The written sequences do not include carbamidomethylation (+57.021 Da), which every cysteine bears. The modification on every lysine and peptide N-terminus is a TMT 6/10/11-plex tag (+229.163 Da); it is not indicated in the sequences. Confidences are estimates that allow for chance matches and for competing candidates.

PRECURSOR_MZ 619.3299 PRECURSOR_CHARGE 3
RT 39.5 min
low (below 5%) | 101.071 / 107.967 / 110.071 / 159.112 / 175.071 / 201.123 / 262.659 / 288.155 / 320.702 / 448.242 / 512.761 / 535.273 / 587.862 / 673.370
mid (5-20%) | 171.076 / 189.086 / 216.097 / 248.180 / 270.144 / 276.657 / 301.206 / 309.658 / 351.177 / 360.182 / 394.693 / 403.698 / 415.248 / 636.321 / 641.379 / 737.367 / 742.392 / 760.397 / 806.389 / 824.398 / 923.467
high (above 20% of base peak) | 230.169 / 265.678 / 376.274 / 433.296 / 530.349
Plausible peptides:
#1 AM[Oxidation]STTSVTSSQPGK (99%)
Mods: oxidation on M2 | Chemical formula: C71[13C]8H136N18[15N]2O28S | Mass error: -4.5 ppm | Bond coverage: 10 of 13 | From protein: Drebrin-like protein (Dbnl, Q62418) | Location: 275-288 | Residues whose order the peaks leave open: T8-Q11
Peak annotations: imm. Q = 101.071 | internal-ST-H2O = 171.076 | internal-SS = 175.071 | internal-ST = 189.086 | internal-VT = 201.123 | internal-SQ = 216.097 | whole tag = 230.169 | y3++ = 265.678 | internal-TSV-H2O = 270.144 | internal-TSV = 288.155 | b1+ = 301.206 | y1+ = 376.274 | y2+ = 433.296 | b2+ = 448.242 | y3+ = 530.349 | b3+ = 535.273 | b4+ = 636.321 | y4-NH3+ = 641.379 | b5-CH4SO+ = 673.370 | b5+ = 737.367 | b6-CH4SO+ = 760.397 | b6-H2O+ = 806.389 | b6+ = 824.398 | b7+ = 923.467

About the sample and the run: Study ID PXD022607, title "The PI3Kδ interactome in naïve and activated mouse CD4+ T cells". Sample origin: Mus musculus. Recorded for this sample: material: CD4+ T cell blasts; extract: streptavidin affinity purification; mixed: p110δ-AviTag vs control pull-down, unstimulated vs TCR-stimulated. Proteins were subjected to digestion with trypsin. Acquisition details: instrument Q Exactive Plus, fragmentation HCD.